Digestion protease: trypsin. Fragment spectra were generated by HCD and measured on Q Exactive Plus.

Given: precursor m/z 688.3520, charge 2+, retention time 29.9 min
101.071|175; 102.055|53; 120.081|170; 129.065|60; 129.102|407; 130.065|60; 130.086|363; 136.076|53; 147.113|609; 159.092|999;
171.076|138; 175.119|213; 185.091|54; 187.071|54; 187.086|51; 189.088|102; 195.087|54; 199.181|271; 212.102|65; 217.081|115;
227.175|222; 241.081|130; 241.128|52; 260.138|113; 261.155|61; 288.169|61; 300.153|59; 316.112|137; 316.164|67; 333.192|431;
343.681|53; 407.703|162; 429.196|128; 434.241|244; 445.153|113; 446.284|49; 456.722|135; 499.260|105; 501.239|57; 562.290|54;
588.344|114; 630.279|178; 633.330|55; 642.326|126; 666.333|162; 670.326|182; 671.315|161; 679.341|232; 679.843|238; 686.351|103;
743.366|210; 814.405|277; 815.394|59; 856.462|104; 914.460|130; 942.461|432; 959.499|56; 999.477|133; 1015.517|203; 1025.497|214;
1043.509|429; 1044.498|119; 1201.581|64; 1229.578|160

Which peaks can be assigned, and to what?
W immonium at 159.09, y1 at 147.11, b8 at 942.46, y2 at 333.19, b9 at 1043.51, y1-H2O at 129.10, y1-NH3 at 130.09, b7 at 814.41, y3 at 434.24, precursor-NH3 2+ at 679.84, precursor-H2O 2+ at 679.34, b9-H2O at 1025.50, b6 at 743.37, a9 at 1015.52, b5 at 630.28, Q immonium at 101.07, b7 2+ at 407.70, b10 at 1229.58, a8 at 914.46, y2-NH3 at 316.16, b4 at 501.24, y5 at 633.33, y4 at 562.29, E immonium at 102.06, b2-NH3 at 241.13

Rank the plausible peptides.
TRNEELAQTWK
P(correct): 0.99
Runners-up: none